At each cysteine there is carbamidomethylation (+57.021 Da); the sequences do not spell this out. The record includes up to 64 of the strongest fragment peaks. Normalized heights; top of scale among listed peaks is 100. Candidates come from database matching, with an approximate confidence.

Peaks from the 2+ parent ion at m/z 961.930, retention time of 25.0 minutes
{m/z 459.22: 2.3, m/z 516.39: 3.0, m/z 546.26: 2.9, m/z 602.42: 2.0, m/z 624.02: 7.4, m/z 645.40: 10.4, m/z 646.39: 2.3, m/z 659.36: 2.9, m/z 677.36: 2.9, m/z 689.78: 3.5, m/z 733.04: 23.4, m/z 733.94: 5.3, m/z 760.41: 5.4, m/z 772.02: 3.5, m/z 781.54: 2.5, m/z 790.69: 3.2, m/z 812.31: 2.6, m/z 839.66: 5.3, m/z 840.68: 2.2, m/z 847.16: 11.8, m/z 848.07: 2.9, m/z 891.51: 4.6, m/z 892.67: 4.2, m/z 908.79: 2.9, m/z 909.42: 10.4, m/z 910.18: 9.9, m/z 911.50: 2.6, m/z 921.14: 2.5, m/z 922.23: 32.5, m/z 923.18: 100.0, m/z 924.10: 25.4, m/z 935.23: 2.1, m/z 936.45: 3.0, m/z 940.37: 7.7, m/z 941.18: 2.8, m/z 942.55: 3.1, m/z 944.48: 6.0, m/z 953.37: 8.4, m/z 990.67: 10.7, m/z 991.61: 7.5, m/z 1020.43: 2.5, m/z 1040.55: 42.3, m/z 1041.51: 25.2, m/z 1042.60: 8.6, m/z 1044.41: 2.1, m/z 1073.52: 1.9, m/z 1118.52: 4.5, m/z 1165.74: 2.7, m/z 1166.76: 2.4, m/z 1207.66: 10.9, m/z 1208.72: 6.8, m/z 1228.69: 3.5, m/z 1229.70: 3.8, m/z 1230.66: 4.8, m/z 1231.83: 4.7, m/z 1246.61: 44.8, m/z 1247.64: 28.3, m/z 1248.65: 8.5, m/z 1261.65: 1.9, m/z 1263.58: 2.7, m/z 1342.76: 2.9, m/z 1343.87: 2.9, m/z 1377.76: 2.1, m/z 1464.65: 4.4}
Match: TEIDSMPEEMDEVNRK, near certain, 99%
Theoretical neutral mass: 1921.8397 Da
Matched intensity: 28%
Cleavages seen: 10 of 15
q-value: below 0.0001
From protein: Chaperone protein ClpB (clpB, A0ABT5UIP6)
Protein positions: 408-423
Neutral mass: 1921.845 Da
Order taken from the database: I3-D4, P7-E8, V13-K16
Peak annotations:
{m/z 459.22: 2.3 [b4], m/z 516.39: 3.0 [y4], m/z 546.26: 2.9 [b5], m/z 602.42: 2.0 [unknown], m/z 624.02: 7.4 [unknown], m/z 645.40: 10.4 [y5], m/z 646.39: 2.3 [y5 M+1], m/z 659.36: 2.9 [b6-H2O], m/z 677.36: 2.9 [b6], m/z 689.78: 3.5 [unknown], m/z 733.04: 23.4 [y12++], m/z 733.94: 5.3 [unknown], m/z 760.41: 5.4 [y6], m/z 772.02: 3.5 [unknown], m/z 781.54: 2.5 [unknown], m/z 790.69: 3.2 [unknown], m/z 812.31: 2.6 [unknown], m/z 839.66: 5.3 [unknown], m/z 840.68: 2.2 [unknown], m/z 847.16: 11.8 [y14++], m/z 848.07: 2.9 [unknown], m/z 891.51: 4.6 [y7], m/z 892.67: 4.2 [unknown], m/z 908.79: 2.9 [unknown], m/z 909.42: 10.4 [unknown], m/z 910.18: 9.9 [unknown], m/z 911.50: 2.6 [y15++], m/z 921.14: 2.5 [unknown], m/z 922.23: 32.5 [unknown], m/z 923.18: 100.0 [unknown], m/z 924.10: 25.4 [unknown], m/z 935.23: 2.1 [unknown], m/z 936.45: 3.0 [unknown], m/z 940.37: 7.7 [unknown], m/z 941.18: 2.8 [unknown], m/z 942.55: 3.1 [unknown], m/z 944.48: 6.0 [unknown], m/z 953.37: 8.4 [unknown], m/z 990.67: 10.7 [unknown], m/z 991.61: 7.5 [unknown], m/z 1020.43: 2.5 [y8], m/z 1040.55: 42.3 [unknown], m/z 1041.51: 25.2 [unknown], m/z 1042.60: 8.6 [unknown], m/z 1044.41: 2.1 [unknown], m/z 1073.52: 1.9 [unknown], m/z 1118.52: 4.5 [unknown], m/z 1165.74: 2.7 [unknown], m/z 1166.76: 2.4 [unknown], m/z 1207.66: 10.9 [unknown], m/z 1208.72: 6.8 [unknown], m/z 1228.69: 3.5 [y10-H2O], m/z 1229.70: 3.8 [unknown], m/z 1230.66: 4.8 [unknown], m/z 1231.83: 4.7 [unknown], m/z 1246.61: 44.8 [y10], m/z 1247.64: 28.3 [y10 M+1], m/z 1248.65: 8.5 [unknown], m/z 1261.65: 1.9 [unknown], m/z 1263.58: 2.7 [unknown], m/z 1342.76: 2.9 [unknown], m/z 1343.87: 2.9 [unknown], m/z 1377.76: 2.1 [y11], m/z 1464.65: 4.4 [y12]}

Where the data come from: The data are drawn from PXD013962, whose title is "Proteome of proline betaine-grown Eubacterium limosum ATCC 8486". Source organism: Eubacterium limosum. Conditions of this sample: strain: ATCC 8486; material: cells; medium: defined medium with 50 mM proline betaine; treatment: growth substrate proline betaine. Cleavage enzyme: trypsin. Analysis was carried out on Orbitrap Fusion. Fragment tolerance: 0.5 m/z.